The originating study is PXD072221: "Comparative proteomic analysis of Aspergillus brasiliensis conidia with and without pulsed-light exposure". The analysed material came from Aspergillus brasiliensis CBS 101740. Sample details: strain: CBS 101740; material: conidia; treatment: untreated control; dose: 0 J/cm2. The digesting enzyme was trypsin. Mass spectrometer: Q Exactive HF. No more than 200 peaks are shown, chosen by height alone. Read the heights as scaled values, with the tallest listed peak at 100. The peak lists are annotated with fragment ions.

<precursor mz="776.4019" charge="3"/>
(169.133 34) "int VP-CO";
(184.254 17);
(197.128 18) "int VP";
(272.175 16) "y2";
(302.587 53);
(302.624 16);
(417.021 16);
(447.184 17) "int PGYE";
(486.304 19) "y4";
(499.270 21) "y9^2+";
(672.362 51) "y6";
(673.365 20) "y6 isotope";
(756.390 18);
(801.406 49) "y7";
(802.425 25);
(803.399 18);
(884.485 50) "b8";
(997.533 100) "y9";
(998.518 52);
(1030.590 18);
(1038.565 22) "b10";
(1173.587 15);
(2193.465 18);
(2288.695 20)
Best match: KPPFSVEVPGYEPVEGETIPR 0.90
Mods: none; Precursor mass error: -0.3 ppm; From protein: AMP-dependent synthetase/ligase domain-containing protein (ASPBRDRAFT_43208, A0A1L9UJP5); Protein positions: 20-40; Organism: Aspergillus brasiliensis; Measured neutral mass: 2326.184 Da